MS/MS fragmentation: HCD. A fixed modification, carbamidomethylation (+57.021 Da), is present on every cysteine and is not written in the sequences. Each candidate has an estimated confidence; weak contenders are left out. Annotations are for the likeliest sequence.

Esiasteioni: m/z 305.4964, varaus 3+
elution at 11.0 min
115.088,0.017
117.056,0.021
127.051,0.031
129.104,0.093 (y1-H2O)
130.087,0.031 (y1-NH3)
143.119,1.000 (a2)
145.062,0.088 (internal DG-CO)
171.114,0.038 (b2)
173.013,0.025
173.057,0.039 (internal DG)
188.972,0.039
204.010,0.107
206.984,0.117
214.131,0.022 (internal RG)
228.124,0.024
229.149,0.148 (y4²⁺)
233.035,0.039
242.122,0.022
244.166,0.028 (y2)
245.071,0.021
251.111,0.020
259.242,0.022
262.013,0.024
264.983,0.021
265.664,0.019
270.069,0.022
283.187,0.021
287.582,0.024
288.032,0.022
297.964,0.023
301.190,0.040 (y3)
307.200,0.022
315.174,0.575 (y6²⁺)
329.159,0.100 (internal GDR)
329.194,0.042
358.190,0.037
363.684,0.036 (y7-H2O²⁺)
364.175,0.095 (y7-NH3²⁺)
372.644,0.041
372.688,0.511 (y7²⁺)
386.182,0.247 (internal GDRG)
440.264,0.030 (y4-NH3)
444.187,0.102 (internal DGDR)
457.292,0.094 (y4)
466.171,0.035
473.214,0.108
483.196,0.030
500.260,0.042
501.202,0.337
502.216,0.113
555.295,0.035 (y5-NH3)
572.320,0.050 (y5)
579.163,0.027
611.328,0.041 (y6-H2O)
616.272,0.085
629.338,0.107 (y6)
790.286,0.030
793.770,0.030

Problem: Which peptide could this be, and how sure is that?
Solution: GIDGDRGPK [99%]

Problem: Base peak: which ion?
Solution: m/z 143.119 represents a2, namely the first 2 residues (GI), charge 1+, minus CO.

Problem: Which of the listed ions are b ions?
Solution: b2.

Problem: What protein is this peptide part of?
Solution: Collagen alpha-1(IX) chain (COL9A1, P20849), residues 290 to 298.

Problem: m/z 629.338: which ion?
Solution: The m/z 629.338 peak is y6, meaning the last 6 residues (GDRGPK), charge 1+.